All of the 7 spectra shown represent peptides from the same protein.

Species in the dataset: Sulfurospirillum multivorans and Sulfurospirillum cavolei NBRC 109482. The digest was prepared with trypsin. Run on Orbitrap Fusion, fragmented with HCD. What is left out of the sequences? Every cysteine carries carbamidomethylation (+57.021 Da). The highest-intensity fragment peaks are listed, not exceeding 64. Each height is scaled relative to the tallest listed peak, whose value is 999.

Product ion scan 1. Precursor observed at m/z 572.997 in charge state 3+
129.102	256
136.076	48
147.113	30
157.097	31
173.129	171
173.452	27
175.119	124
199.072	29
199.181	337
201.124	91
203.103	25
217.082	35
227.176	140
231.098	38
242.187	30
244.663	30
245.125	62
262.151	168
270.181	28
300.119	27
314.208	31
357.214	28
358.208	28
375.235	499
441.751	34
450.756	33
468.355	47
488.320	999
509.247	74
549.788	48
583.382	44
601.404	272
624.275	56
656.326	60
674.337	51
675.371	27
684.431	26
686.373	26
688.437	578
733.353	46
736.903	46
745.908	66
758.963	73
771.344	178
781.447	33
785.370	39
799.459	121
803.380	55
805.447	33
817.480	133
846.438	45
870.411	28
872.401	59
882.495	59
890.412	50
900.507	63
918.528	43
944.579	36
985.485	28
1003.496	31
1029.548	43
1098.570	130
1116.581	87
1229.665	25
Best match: IIKIDTDTESIIISR
Match confidence: 99%
Peak annotations: internal SI-CO at 173.129 | y1 at 175.119 | internal DT-H2O at 199.072 | a2 at 199.181 | internal SI at 201.124 | internal TE-CO at 203.103 | internal DT at 217.082 | b2 at 227.176 | internal TE at 231.098 | internal IK at 242.187 | y4++ at 244.663 | y2-NH3 at 245.125 | y2 at 262.151 | internal SII at 314.208 | internal KID at 357.214 | y3-NH3 at 358.208 | y3 at 375.235 | b8-H2O++ at 441.751 | b8++ at 450.756 | b4 at 468.355 | y4 at 488.320 | b10-H2O++ at 549.788 | b5 at 583.382 | y5 at 601.404 | b6 at 684.431 | y6 at 688.437 | y13-H2O++ at 736.903 | y13++ at 745.908 | b7-H2O at 781.447 | b7 at 799.459 | y7 at 817.480 | b8-H2O at 882.495 | b8 at 900.507 | y8 at 918.528 | b9 at 1029.548 | b10-H2O at 1098.570 | b10 at 1116.581 | b11 at 1229.665

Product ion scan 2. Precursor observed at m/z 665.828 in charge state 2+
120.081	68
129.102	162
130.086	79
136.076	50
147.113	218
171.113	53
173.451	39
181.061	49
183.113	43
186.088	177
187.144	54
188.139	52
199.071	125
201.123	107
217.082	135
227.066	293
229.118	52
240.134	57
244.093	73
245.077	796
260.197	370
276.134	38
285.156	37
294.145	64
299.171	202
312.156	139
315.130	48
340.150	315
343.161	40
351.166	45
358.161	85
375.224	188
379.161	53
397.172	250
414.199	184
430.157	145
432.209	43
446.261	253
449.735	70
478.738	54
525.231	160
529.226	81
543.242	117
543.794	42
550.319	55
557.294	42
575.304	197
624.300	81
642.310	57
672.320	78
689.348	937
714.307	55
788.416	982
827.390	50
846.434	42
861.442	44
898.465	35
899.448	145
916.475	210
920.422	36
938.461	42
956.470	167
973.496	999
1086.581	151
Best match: EDLGQVNEADLK
Match confidence: 99%
Peak annotations: y1-H2O at 129.102 | y1-NH3 at 130.086 | y1 at 147.113 | internal LG at 171.113 | internal GQ at 186.088 | internal DL-CO at 201.123 | a2 at 217.082 | b2-H2O at 227.066 | internal DL at 229.118 | internal NE at 244.093 | b2 at 245.077 | y2 at 260.197 | internal GQV at 285.156 | internal LGQ at 299.171 | internal NEA at 315.130 | b3-H2O at 340.150 | internal VNE at 343.161 | b3 at 358.161 | y3 at 375.224 | b4-H2O at 397.172 | internal DLGQ at 414.199 | internal NEAD at 430.157 | y4 at 446.261 | y8-H2O++ at 449.735 | y9-NH3++ at 478.738 | b5-H2O at 525.231 | b5 at 543.242 | y10++ at 543.794 | y5-H2O at 557.294 | y5 at 575.304 | b6-H2O at 624.300 | b6 at 642.310 | y6-NH3 at 672.320 | y6 at 689.348 | y7 at 788.416 | y8-H2O at 898.465 | y8-NH3 at 899.448 | y8 at 916.475 | y9-NH3 at 956.470 | y9 at 973.496 | y10 at 1086.581

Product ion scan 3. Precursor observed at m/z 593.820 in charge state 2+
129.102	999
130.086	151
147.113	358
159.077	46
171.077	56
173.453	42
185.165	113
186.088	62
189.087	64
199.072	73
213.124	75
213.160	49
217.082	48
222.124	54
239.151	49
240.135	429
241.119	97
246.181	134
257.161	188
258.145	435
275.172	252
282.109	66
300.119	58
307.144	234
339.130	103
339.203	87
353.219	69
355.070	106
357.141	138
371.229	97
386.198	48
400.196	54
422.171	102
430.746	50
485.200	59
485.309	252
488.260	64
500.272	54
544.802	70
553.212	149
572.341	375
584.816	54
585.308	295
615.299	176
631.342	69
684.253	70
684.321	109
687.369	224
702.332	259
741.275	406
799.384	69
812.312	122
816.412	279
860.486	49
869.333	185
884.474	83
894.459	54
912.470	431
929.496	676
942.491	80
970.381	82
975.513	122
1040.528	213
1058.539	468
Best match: KELEDSPIQK
Match confidence: 99%
Peak annotations: y1-H2O at 129.102 | y1-NH3 at 130.086 | y1 at 147.113 | b2-H2O at 240.135 | b2-NH3 at 241.119 | y2-H2O at 257.161 | b2 at 258.145 | y2 at 275.172 | internal DSP-H2O at 282.109 | internal DSP at 300.119 | internal PIQ at 339.203 | b3-H2O at 353.219 | b3 at 371.229 | b7++ at 400.196 | y4 at 485.309 | b4 at 500.272 | y5 at 572.341 | precursor-H2O++ at 584.816 | precursor-NH3++ at 585.308 | b5 at 615.299 | b6-H2O at 684.321 | y6 at 687.369 | b6 at 702.332 | b7 at 799.384 | y7 at 816.412 | a8 at 884.474 | b8-H2O at 894.459 | b8 at 912.470 | y8 at 929.496 | b9 at 1040.528 | y9 at 1058.539

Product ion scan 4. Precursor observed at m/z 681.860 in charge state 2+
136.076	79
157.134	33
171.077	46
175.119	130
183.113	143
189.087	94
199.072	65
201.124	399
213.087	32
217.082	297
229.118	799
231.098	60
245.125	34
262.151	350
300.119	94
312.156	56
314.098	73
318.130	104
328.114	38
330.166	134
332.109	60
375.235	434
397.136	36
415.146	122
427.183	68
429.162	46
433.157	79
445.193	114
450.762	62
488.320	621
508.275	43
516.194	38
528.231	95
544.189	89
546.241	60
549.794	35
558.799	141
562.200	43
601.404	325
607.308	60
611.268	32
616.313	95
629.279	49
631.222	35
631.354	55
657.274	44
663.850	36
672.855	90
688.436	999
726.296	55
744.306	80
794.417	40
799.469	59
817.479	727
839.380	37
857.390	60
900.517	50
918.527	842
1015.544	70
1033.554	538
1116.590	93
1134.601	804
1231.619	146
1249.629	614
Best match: IDTDTESIIISR
Match confidence: 99%
Peak annotations: y1 at 175.119 | internal DT-CO at 189.087 | internal DT-H2O at 199.072 | a2 at 201.124 | internal TE-H2O at 213.087 | internal DT at 217.082 | b2 at 229.118 | internal TE at 231.098 | y2-NH3 at 245.125 | y2 at 262.151 | internal TDT-H2O at 300.119 | b3-H2O at 312.156 | internal DTD-H2O at 314.098 | internal TDT at 318.130 | b3 at 330.166 | internal DTD at 332.109 | y3 at 375.235 | b4-H2O at 427.183 | internal DTDT at 433.157 | b4 at 445.193 | y8-H2O++ at 450.762 | y4 at 488.320 | y9-H2O++ at 508.275 | b5-H2O at 528.231 | b5 at 546.241 | y10-H2O++ at 558.799 | y5 at 601.404 | y11-H2O++ at 616.313 | b6-H2O at 657.274 | precursor-H2O++ at 672.855 | y6 at 688.436 | b7-H2O at 744.306 | y7-H2O at 799.469 | y7 at 817.479 | b8-H2O at 857.390 | y8-H2O at 900.517 | y8 at 918.527 | y9-H2O at 1015.544 | y9 at 1033.554 | y10-H2O at 1116.590 | y10 at 1134.601 | y11-H2O at 1231.619 | y11 at 1249.629

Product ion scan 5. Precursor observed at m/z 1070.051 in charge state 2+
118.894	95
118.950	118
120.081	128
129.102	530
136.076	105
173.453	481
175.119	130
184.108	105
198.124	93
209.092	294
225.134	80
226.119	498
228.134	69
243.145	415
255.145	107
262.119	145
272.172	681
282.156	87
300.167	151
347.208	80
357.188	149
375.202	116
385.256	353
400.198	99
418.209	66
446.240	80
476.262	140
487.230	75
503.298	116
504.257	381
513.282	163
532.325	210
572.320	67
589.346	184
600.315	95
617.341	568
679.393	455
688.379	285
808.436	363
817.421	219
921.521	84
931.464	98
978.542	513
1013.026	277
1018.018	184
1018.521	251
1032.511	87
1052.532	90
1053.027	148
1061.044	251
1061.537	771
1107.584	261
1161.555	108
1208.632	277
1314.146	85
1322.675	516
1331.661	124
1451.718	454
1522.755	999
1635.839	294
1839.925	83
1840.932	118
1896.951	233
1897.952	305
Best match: NKGGFIAENTEGIEFFLPR
Match confidence: 99%
Peak annotations: imm. F at 120.081 | y1 at 175.119 | b2-H2O at 225.134 | b2-NH3 at 226.119 | b2 at 243.145 | y2-NH3 at 255.145 | internal GGF at 262.119 | y2 at 272.172 | b3-H2O at 282.156 | b3 at 300.167 | b4 at 357.188 | internal GGFI at 375.202 | y3 at 385.256 | a5 at 476.262 | b5-NH3 at 487.230 | b5 at 504.257 | y4 at 532.325 | a6 at 589.346 | b6-NH3 at 600.315 | b6 at 617.341 | y5 at 679.393 | b7 at 688.379 | y6 at 808.436 | b8 at 817.421 | y7 at 921.521 | b9 at 931.464 | y8 at 978.542 | y18++ at 1013.026 | b10 at 1032.511 | precursor-H2O++ at 1061.044 | precursor-NH3++ at 1061.537 | y9 at 1107.584 | b11 at 1161.555 | y10 at 1208.632 | y11 at 1322.675 | b13 at 1331.661 | y12 at 1451.718 | y13 at 1522.755 | y14 at 1635.839 | y16 at 1839.925 | y16 iso1 at 1840.932 | y17 at 1896.951 | y17 iso1 at 1897.952

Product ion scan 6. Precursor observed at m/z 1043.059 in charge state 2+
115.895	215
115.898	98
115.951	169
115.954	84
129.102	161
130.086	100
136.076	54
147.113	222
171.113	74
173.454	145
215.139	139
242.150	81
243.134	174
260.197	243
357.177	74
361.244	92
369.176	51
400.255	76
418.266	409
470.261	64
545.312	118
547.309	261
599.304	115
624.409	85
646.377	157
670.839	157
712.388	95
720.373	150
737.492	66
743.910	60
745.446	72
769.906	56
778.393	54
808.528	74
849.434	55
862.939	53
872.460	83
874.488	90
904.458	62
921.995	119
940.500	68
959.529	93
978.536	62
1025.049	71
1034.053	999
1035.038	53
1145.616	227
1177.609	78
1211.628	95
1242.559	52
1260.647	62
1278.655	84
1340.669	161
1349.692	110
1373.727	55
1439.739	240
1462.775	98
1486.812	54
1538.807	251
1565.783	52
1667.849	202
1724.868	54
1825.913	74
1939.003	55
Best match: EIVQELIDRDEVVEGTIK
Match confidence: 99%
Peak annotations: y1-H2O at 129.102 | y1-NH3 at 130.086 | y1 at 147.113 | a2 at 215.139 | b2 at 243.134 | y2 at 260.197 | internal VQE at 357.177 | y3 at 361.244 | y4-H2O at 400.255 | y4 at 418.266 | b4 at 470.261 | y5 at 547.309 | b5 at 599.304 | y6 at 646.377 | b11++ at 670.839 | b6 at 712.388 | b12++ at 720.373 | y13++ at 743.910 | y7 at 745.446 | b13++ at 769.906 | b15++ at 862.939 | y15++ at 872.460 | y8 at 874.488 | b16-H2O++ at 904.458 | y16++ at 921.995 | b8 at 940.500 | y17++ at 978.536 | precursor-H2O++ at 1034.053 | y10 at 1145.616 | b10 at 1211.628 | y11 at 1260.647 | b11 at 1340.669 | y12 at 1373.727 | b12 at 1439.739 | y13 at 1486.812 | b13 at 1538.807 | b14 at 1667.849 | b15 at 1724.868 | b16 at 1825.913 | b17 at 1939.003

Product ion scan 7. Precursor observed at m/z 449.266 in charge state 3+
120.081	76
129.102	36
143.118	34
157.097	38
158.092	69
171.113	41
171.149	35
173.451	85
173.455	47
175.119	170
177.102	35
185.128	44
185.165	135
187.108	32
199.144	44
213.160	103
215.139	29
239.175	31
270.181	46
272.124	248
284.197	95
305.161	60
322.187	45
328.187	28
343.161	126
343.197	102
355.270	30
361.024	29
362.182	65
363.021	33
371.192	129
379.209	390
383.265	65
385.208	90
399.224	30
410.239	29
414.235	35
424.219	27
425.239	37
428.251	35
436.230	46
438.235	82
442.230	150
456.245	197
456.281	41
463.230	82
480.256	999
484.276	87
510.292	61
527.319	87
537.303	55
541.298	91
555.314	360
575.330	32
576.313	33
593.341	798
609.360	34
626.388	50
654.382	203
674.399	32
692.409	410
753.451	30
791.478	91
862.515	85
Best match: VGDVIAVVITGFR
Match confidence: 99%
Peak annotations: imm. F at 120.081 | a2 at 129.102 | internal AV-CO at 143.118 | b2 at 157.097 | y1-NH3 at 158.092 | internal AV at 171.113 | internal VV-CO at 171.149 | y1 at 175.119 | internal IA at 185.128 | internal VI-CO at 185.165 | internal VV at 199.144 | internal VI at 213.160 | internal IT at 215.139 | internal AVV at 270.181 | b3 at 272.124 | internal VIA at 284.197 | y2-NH3 at 305.161 | y2 at 322.187 | internal DVI at 328.187 | a4 at 343.197 | y3-NH3 at 362.182 | b4 at 371.192 | y3 at 379.209 | internal VIAV at 383.265 | internal GDVI at 385.208 | internal DVIA at 399.224 | a5 at 456.281 | y4-NH3 at 463.230 | y4 at 480.256 | b5 at 484.276 | a6 at 527.319 | b6-H2O at 537.303 | b6 at 555.314 | y5-H2O at 575.330 | y5-NH3 at 576.313 | y5 at 593.341 | a7 at 626.388 | b7 at 654.382 | y6-H2O at 674.399 | y6 at 692.409 | b8 at 753.451 | y7 at 791.478 | y8 at 862.515

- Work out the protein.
  SSU ribosomal protein S1p (SMUL_0798, A0AA86AJX6, Sulfurospirillum multivorans).

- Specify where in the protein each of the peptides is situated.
  VGDVIAVVITGFR (90-102), NKGGFIAENTEGIEFFLPR (142-160), IIKIDTDTESIIISR (180-194), IDTDTESIIISR (183-194), EIVQELIDRDEVVEGTIK (207-224), KELEDSPIQK (456-465), EDLGQVNEADLK (503-514).

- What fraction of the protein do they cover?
  15% of the protein: 87 of 569 residues.